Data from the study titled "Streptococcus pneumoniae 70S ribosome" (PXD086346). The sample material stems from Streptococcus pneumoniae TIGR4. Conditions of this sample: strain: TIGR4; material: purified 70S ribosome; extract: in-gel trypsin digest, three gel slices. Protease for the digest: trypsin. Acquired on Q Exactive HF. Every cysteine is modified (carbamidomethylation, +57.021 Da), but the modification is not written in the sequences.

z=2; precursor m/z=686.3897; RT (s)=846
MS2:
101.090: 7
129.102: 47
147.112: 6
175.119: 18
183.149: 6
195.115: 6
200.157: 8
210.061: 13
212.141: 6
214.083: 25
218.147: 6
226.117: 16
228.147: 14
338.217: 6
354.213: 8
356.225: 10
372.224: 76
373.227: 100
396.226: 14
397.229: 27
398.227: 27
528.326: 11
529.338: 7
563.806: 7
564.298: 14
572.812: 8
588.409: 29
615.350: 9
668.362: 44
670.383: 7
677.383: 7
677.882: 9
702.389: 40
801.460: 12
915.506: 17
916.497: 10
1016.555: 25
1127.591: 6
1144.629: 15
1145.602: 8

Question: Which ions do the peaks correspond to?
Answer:
y6+: 702.39
y9+: 1016.56
y1+: 175.12
y8+: 915.51
y10+: 1144.63
y10-NH3++: 564.30
y7+: 801.46
y4+: 528.33
b3+: 356.23
precursor-NH3++: 677.88
y5+: 615.35
y10++: 572.81
PQK internal: 354.21
b6+: 670.38
y10-H2O++: 563.81
precursor-H2O++: 677.38
y10-NH3+: 1127.59
b3-H2O+: 338.22

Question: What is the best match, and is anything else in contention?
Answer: {"KVQTNVSSPQKR": "almost certain"}